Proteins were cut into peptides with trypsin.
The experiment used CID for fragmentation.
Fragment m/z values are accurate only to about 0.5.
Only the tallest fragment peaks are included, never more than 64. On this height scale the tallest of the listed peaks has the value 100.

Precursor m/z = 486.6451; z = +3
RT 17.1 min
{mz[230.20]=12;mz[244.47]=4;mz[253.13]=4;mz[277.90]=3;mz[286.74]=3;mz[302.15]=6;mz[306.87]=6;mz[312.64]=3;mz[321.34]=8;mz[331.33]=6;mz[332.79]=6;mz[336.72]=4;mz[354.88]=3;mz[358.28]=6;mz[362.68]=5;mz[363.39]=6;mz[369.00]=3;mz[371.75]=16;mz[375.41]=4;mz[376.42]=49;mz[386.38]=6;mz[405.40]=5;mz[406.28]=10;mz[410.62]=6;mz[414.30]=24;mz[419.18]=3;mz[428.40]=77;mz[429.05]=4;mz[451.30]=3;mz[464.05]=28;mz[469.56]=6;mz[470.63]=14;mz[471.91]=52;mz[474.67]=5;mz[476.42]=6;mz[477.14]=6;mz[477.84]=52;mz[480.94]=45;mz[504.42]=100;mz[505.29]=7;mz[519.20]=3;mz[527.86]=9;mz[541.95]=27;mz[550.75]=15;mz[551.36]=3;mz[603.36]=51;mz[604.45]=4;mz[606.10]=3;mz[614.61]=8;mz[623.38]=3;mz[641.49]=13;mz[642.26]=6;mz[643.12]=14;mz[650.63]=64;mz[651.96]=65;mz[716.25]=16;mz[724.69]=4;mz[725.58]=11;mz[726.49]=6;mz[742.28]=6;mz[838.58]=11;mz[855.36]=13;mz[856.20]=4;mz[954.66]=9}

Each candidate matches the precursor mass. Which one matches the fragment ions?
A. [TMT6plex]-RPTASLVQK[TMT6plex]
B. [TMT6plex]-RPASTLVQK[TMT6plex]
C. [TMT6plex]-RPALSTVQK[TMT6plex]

Final answer: B, [TMT6plex]-RPASTLVQK[TMT6plex]. Match counts for b and y ions: 15 for A, 18 for B and 12 for C.

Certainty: almost certain
Assignments:
321.34	b4^2
371.75	b5^2
376.42	y1
386.38	b1
428.40	b6^2
477.84	b7^2
480.94	p-18^3
504.42	y2
505.29	y2 13C
527.86	y8-18^2
541.95	b8^2
603.36	y3
604.45	y3 13C
641.49	b4
838.58	b6-17
855.36	b6
856.20	b6 13C
954.66	b7